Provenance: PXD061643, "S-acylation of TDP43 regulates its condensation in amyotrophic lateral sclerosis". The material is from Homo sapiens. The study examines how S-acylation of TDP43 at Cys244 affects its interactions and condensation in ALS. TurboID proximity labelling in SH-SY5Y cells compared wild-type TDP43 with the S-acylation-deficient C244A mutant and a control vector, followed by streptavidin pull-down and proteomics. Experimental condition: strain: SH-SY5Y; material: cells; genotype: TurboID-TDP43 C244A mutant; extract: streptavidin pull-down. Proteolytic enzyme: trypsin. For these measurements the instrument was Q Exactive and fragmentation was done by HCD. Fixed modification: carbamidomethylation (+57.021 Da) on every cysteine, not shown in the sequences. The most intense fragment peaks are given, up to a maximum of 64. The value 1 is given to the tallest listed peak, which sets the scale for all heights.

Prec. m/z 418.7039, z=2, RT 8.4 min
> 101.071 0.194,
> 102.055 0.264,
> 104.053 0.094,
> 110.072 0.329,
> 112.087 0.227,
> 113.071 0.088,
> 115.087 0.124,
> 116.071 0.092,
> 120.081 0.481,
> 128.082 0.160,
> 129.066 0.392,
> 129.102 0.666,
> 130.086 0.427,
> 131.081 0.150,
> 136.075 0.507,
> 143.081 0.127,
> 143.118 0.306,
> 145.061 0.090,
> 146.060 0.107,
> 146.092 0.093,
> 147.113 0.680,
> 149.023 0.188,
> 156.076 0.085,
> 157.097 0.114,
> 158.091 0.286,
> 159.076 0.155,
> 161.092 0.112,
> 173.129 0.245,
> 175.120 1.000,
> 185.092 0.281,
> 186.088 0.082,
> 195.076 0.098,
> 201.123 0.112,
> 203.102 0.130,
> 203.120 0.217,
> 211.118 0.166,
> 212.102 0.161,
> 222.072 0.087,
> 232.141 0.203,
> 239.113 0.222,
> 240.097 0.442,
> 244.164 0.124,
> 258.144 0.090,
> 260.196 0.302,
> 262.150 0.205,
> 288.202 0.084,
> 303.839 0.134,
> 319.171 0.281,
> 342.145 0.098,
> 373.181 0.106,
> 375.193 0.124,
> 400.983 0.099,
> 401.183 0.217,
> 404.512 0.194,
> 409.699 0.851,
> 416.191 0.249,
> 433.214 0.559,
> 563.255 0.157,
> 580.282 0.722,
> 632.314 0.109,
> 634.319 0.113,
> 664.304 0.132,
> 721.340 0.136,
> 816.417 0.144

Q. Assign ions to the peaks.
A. 175.120 = y(1) +R | 232.141 = y(2) +G | 319.171 = y(3) +S | 433.214 = y(4) +N | 580.282 = y(5) +F | 158.091 = y(1)-NH3 | 416.191 = y(4)-NH3 | 563.255 = y(5)-NH3 | 239.113 = b(2)-H2O | 240.097 = b(2)-NH3 | 101.071 = a(1) | 409.699 = precursor-H2O^2 | 112.087 = R-NH3 immonium | 120.081 = F immonium

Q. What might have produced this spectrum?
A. QQFNSGR [0.99]

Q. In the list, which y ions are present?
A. y1, y2, y3, y4 and y5.